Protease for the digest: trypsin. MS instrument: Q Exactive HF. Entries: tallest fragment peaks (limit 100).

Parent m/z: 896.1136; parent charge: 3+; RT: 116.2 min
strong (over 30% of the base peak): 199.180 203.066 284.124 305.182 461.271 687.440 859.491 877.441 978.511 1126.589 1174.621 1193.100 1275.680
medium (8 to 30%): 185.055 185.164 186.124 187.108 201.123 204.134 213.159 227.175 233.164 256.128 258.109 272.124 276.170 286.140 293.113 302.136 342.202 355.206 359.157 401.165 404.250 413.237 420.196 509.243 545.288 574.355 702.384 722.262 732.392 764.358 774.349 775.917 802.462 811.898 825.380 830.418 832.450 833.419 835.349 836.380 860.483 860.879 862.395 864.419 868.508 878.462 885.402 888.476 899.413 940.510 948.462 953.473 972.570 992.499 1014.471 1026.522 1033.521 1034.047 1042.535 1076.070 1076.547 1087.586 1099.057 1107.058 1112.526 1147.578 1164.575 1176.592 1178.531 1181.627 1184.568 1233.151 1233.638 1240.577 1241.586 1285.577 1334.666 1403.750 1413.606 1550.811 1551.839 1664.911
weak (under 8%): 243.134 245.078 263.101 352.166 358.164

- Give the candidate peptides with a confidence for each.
  * DSVGDEQYEIFKTSDLGDLIGVTGK (very likely, 90%)

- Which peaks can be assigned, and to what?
  b2-18	185.055
y2-18	186.124
y2-17	187.108
internal LI-28	199.180
internal VT	201.123
b2	203.066
y2	204.134
internal LI	227.175
internal EI	243.134
internal DE	245.078
internal EQ	258.109
internal VGD	272.124
internal FK	276.170
b3-18	284.124
internal DLG	286.140
internal YE	293.113
b3	302.136
y3	305.182
internal DLI	342.202
b4	359.157
internal VGDE	401.165
y4	404.250
y5	461.271
y6	574.355
y7	687.440
y14(2+)	702.384
y15(2+)	775.917
y8	802.462
y9	859.491
y17-17(2+)	888.476
y10	972.570
y18(2+)	978.511
y19-17(2+)	1034.047
y19(2+)	1042.535
y11	1087.586
y20(2+)	1107.058
y21(2+)	1164.575
y12	1174.621
y22-17(2+)	1184.568
y22(2+)	1193.100
y23-18(2+)	1233.638
y13	1275.680
y14	1403.750